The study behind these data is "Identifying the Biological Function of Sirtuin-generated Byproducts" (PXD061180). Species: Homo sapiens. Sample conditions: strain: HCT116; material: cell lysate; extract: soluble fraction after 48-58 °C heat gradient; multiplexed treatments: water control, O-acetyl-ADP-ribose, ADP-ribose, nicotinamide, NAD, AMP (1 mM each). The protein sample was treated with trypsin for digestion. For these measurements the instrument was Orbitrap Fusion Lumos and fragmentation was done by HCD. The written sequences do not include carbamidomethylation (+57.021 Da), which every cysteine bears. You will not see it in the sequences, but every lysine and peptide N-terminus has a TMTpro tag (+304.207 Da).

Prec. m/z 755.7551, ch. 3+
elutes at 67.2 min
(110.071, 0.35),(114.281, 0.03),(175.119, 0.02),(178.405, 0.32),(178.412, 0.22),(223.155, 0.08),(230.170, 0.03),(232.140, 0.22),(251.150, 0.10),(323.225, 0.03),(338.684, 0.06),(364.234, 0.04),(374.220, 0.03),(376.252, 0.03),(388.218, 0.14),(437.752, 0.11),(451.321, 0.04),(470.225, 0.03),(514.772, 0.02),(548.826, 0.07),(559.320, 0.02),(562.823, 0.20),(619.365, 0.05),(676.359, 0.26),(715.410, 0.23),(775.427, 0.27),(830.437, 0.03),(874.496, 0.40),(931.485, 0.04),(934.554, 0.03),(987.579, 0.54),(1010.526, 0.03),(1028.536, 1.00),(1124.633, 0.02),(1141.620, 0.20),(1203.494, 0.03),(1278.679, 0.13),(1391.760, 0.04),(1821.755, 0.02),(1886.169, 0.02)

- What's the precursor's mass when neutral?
  It is 2264.243 Da, since (m/z − 1.00728) × 3 gives that value.

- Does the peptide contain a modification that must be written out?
  No reportable modification.

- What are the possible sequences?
  AGQDVVLHLPTDGVVLDGR (0.99)

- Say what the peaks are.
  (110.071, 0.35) [imm. H],(114.281, 0.03) [unknown],(175.119, 0.02) [y1],(178.405, 0.32) [unknown],(178.412, 0.22) [unknown],(223.155, 0.08) [int. LH-28],(230.170, 0.03) [unknown],(232.140, 0.22) [y2],(251.150, 0.10) [int. LH],(323.225, 0.03) [unknown],(338.684, 0.06) [unknown],(364.234, 0.04) [int. LHL],(374.220, 0.03) [unknown],(376.252, 0.03) [b1],(388.218, 0.14) [unknown],(437.752, 0.11) [unknown],(451.321, 0.04) [unknown],(470.225, 0.03) [int. PTDGV],(514.772, 0.02) [y10^2+],(548.826, 0.07) [unknown],(559.320, 0.02) [y5],(562.823, 0.20) [b8^2+],(619.365, 0.05) [b9^2+],(676.359, 0.26) [b4],(715.410, 0.23) [y7],(775.427, 0.27) [b5],(830.437, 0.03) [y8],(874.496, 0.40) [b6],(931.485, 0.04) [y9],(934.554, 0.03) [unknown],(987.579, 0.54) [b7],(1010.526, 0.03) [y10-18],(1028.536, 1.00) [y10],(1124.633, 0.02) [b8],(1141.620, 0.20) [y11],(1203.494, 0.03) [unknown],(1278.679, 0.13) [y12],(1391.760, 0.04) [y13],(1821.755, 0.02) [unknown],(1886.169, 0.02) [unknown]

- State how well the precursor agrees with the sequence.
  The error is -0.6 ppm, given a calculated m/z of 755.7556.

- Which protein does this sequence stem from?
  Low-density lipoprotein receptor-related protein 11 (LRP11, Q86VZ4), residues 214 to 232.

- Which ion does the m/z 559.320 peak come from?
  For m/z 559.320, the assignment is y5: the last 5 residues (VLDGR), charge 1+.